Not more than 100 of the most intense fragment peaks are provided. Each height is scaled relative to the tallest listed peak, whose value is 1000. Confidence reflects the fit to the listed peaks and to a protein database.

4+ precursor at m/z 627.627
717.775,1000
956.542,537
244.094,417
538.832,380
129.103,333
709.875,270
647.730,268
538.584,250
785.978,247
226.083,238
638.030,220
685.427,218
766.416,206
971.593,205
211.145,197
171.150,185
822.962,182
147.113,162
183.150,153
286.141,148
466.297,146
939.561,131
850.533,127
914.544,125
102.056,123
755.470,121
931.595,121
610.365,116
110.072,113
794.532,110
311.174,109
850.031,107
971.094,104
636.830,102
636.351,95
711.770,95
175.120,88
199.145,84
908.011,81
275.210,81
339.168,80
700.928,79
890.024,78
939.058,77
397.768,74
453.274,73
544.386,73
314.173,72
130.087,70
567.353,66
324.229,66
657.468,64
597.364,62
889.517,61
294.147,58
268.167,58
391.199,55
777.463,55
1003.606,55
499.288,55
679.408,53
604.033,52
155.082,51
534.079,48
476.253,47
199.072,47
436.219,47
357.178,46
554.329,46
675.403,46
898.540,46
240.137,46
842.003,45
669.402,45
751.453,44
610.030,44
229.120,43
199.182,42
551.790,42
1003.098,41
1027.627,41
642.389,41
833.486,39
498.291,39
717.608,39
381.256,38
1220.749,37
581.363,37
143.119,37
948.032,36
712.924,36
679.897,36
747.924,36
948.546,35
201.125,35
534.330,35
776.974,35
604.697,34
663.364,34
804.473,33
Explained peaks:
a1	102.06
immonium H	110.07
y1-H2O	129.10
y1-NH3	130.09
y1	147.11
LP-CO internal	183.15
LP internal	211.15
b2-H2O	226.08
b2	244.09
y2	275.21
LPL internal	324.23
b3-H2O	339.17
b3	357.18
y7^2+	397.77
b4-H2O	436.22
PLLE internal	453.27
y8^2+	466.30
y19^4+	538.58
y19^4+ isotope	538.83
y5	544.39
b10^2+	554.33
y16^3+	610.03
y17^3+	647.73
y6	657.47
b6-NH3	663.36
y18^3+	685.43
y12^2+	700.93
y19^3+	717.78
y20^3+	755.47
y14-H2O^2+	776.97
y14-NH3^2+	777.46
y14^2+	785.98
y7	794.53
y15^2+	850.03
y15^2+ isotope	850.53
y16^2+	914.54
y8	931.60
y17^2+	971.09
y17^2+ isotope	971.59
y18^2+	1027.63
Suggested sequence: ENLPLLEKGIENLIHHIGIVKK
Reliability: 99%
Chemical formula: C115H195N31O31 | Theoretical neutral mass: 2506.4635 Da | Matched intensity: 57% | Source protein: Formate--tetrahydrofolate ligase (fhs, A0A1M6DXT7) | Location: 377-398 | Precursor neutral mass: 2506.479 Da | Residues whose order the peaks leave open: E1-N2, G9-I10, E11-I14, G18-V20

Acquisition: Species sampled: Desulfofundulus sp. TPOSR. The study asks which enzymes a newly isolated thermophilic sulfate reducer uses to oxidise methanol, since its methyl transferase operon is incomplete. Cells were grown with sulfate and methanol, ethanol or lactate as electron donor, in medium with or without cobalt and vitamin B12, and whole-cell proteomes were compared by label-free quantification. The sample: strain: TPOSR (DSM 110707); genome: GCF_011393055.1; material: cells; treatment: lactate (20 mM) as electron donor; time: mid-exponential phase. The proteins were cleaved with trypsin. Acquisition details: instrument Orbitrap Exploris 480, fragmentation HCD.